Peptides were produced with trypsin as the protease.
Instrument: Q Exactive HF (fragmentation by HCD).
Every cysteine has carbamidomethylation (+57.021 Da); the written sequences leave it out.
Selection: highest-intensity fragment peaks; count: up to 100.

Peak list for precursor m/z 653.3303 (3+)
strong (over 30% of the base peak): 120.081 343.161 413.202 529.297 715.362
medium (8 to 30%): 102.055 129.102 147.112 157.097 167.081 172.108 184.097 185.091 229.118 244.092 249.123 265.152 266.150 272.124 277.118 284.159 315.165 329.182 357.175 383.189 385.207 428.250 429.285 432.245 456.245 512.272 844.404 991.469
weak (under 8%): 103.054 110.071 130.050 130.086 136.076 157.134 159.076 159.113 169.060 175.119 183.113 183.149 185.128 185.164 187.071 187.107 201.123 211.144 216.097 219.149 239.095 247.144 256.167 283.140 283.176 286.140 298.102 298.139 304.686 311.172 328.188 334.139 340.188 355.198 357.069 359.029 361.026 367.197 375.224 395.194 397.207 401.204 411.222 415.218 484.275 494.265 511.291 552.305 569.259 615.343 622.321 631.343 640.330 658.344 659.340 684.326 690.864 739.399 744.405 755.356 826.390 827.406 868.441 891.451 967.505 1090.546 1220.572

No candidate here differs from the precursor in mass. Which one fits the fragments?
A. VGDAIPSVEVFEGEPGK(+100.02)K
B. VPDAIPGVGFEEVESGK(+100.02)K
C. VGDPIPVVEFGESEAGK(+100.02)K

A
The b and y ions that match come to 18 for A, 4 for B and 5 for C.

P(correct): 0.99
Interpreted peaks:
y1 +K 147.112
y2 +K(+100.02) 375.224
y3 +G 432.245
y4 +P 529.297
y4^2+ 265.152
y5 +E 658.344
y6 +G 715.362
y7 +E 844.404
y8 +F 991.469
y9 +V 1090.546
b2 +VG 157.097
b3 +D 272.124
b4 +A 343.161
b5 +I 456.245
b7 +PS 640.330
b8 +V 739.399
b9 +E 868.441
b10 +V 967.505
y1-NH3 130.086
y3-NH3 415.218
y4-H2O 511.291
y4-NH3 512.272
y7-H2O 826.390
b7-H2O 622.321
a2 129.102
a4 315.165
a5 428.250
int AI-CO 157.134
int DA-CO 159.076
int SV-CO 159.113
int PS-H2O 167.081
int IP-CO 183.149
int PS 185.091
int AI 185.128
int DA 187.071
int SV 187.107
int VE-CO 201.123
int IP 211.144
int VF-CO 219.149
int VE 229.118
int GDA 244.092
int VF 247.144
int FE-CO 249.123
int PSV-H2O 266.150
int FE 277.118
int PSV 284.159
int GK(+100.02) 286.140
int VEV 328.188
int FEG 334.139
int GDAI 357.175
int PGK(+100.02) 383.189
int DAIP 397.207
int PSVE 413.202
int PSVEVF 659.340
Imm-E 102.055
Imm-F 120.081